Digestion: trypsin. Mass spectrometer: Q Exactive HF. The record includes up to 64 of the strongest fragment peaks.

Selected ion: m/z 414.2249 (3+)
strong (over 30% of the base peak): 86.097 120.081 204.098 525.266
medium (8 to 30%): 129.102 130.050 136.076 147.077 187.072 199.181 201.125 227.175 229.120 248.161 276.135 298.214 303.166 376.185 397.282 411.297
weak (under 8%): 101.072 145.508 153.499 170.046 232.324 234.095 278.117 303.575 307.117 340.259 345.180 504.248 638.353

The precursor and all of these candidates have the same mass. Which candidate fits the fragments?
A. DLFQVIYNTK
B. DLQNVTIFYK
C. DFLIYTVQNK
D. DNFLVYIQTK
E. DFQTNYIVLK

A
Matched b and y ions: 6 for A, 1 for B, 1 for C, 1 for D and 0 for E.

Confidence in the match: 0.99
Explained peaks: {"y2": 248.161, "y4": 525.266, "y5": 638.353, "b2": 229.120, "b3": 376.185, "b4": 504.248, "y1-18": 129.102, "y3-17": 345.180, "a2": 201.125, "internal-FQ": 276.135, "internal-YN": 278.117, "imm(L/I)": 86.097, "imm(Q)": 101.072, "imm(F)": 120.081, "imm(Y)": 136.076}